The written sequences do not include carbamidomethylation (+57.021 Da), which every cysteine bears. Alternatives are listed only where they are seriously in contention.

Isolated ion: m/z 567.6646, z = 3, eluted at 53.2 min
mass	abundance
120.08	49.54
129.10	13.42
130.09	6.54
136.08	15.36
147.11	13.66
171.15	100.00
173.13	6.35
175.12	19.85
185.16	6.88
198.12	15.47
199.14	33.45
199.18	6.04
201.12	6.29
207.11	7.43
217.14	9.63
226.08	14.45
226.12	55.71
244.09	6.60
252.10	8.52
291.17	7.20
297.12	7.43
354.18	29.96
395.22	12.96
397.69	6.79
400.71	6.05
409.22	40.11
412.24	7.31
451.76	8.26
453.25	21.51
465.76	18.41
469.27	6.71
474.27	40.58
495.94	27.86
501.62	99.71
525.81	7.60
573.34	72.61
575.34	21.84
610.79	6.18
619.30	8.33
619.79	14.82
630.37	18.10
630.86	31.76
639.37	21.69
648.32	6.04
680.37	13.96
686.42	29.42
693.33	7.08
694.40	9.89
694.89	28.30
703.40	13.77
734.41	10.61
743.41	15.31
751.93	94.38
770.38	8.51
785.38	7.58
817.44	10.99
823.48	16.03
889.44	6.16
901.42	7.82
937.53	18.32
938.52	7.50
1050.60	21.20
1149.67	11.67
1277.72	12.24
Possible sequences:
#1 VVPQQVLNHLVGLER: 0.99
Calculated mass: 1699.9733 Da | Precursor error: -0.8 ppm | Intensity explained: 69% | Bonds covered: 11 of 14 | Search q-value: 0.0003 | Source protein: Uncharacterized protein (PSYICH_LOCUS1754, A0A9P0CJC7) | Location: 423-437 | Measured neutral mass: 1699.972 Da | Order taken from the database: G12-E14
Assigned peaks: 171.15 -> a2 | 501.62 -> y13+++ | 751.93 -> y13++ | 573.34 -> y5 | 226.12 -> internal-PQ | 474.27 -> y4 | 199.14 -> b2 | 630.86 -> y11-NH3++ | 354.18 -> internal-PQQ | 686.42 -> y6 | 694.89 -> y12-NH3++ | 575.34 -> y10++ | 639.37 -> y11++ | 453.25 -> internal-VPQQ | 1050.60 -> y9 | 175.12 -> y1 | 937.53 -> y8 | 630.37 -> y11-H2O++ | 823.48 -> y7 | 198.12 -> internal-PQ-CO | 743.41 -> y13-NH3++ | 680.37 -> internal-PQQVLN | 703.40 -> y12++ | 1277.72 -> y11 | 1149.67 -> y10 | 694.40 -> y12-H2O++ | 525.81 -> y9++ | 412.24 -> y7++ | 469.27 -> y8++

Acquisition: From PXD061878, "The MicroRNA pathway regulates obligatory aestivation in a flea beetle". Organism(s): Psylliodes chrysocephalus. Experimental condition: material: whole body, adult females (pool of 4). For digestion, trypsin was used. Instrument used: Q Exactive. Fragmentation used: HCD.